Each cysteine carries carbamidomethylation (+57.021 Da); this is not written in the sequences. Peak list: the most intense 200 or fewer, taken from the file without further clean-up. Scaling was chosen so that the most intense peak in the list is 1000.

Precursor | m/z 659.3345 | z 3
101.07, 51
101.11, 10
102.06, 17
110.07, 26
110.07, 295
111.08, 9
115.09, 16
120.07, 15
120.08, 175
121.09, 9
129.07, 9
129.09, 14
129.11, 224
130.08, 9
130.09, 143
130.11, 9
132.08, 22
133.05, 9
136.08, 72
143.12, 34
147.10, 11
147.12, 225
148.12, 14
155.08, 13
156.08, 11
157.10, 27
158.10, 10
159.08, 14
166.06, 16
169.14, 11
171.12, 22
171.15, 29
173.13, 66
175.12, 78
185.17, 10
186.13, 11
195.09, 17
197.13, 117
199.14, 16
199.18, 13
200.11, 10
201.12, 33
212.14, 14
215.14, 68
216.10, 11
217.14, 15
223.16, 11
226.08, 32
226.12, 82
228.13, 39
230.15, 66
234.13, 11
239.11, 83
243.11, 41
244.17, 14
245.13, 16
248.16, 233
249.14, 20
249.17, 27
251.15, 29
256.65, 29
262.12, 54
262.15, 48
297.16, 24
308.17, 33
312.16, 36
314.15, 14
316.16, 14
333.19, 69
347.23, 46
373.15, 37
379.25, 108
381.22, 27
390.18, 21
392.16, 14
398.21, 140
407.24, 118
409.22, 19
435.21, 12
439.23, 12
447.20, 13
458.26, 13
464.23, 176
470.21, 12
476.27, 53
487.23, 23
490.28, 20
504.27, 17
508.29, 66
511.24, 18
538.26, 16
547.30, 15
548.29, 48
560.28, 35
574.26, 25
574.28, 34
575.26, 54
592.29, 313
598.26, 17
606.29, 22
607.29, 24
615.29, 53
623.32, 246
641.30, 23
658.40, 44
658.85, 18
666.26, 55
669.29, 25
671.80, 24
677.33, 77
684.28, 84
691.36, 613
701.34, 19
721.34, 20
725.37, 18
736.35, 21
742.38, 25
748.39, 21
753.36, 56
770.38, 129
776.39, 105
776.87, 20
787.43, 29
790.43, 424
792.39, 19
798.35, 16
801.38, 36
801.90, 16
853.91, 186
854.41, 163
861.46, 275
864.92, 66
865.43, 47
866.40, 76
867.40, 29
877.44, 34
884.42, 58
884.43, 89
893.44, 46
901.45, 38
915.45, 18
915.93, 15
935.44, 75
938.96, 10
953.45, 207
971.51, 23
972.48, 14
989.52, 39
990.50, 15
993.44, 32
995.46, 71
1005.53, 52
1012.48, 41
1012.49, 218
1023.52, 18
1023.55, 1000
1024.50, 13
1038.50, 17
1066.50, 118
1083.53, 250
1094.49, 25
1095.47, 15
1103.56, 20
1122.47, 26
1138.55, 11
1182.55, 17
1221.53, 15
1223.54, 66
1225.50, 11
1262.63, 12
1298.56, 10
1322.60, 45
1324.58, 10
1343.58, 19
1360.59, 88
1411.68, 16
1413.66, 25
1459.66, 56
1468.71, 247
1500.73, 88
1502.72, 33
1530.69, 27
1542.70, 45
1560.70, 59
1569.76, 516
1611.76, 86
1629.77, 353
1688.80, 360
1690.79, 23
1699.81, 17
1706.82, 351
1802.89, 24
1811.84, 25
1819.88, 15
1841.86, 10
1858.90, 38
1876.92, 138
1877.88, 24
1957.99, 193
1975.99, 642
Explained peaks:
248.16,y2 +TK
347.23,y3 +V
476.27,y4 +E
1023.55,y8
1411.68,y11 +LCD
1468.71,y12 +G
1569.76,y13 +T
1706.82,y14 +H
853.91,y14++
1876.92,y16 +GI
407.24,b4
508.29,b5 +T
953.45,b9
1500.73,b13
1629.77,b14 +E
864.92,b15++ +V
915.45,b16++ +T
230.15,y2-H2O
458.26,y4-H2O
574.28,y5-NH3
736.35,y6-H2O
893.44,y7-NH3
1005.53,y8-H2O
641.30,y10-NH3++
776.87,y13-NH3++
1688.80,y14-H2O
901.45,y15-H2O++
1858.90,y16-H2O
490.28,b5-H2O
547.30,b6-H2O
935.44,b9-H2O
1611.76,b14-H2O
379.25,a4
1975.99,p
201.12,int(VT)
239.11,int(HT)
251.15,int(IH)
308.17,int(GIH)
409.22,int(GIHT)
548.29,int(DIRY)
249.17,y2 M+1
854.41,y14++ M+1
865.43,b15++ M+1
Leading candidate: VGIHTGLCDIRYDEVTK (0.99)
Monoisotopic mass: 1974.9833 Da; Bond coverage: 10 of 16; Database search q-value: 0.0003; Neutral mass: 1974.982 Da; Order not fixed by the main ion series: G2-I3, L7-D9, I10-D13

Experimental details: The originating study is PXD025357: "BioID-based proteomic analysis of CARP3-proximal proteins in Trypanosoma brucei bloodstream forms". Organism of origin: Trypanosoma brucei. Recorded for this sample: material: cells; time: bloodstream form. The protein sample was treated with trypsin for digestion. The spectra were recorded on Q Exactive. Processing: isotope clusters collapsed and converted to charge 1; other peaks left as measured.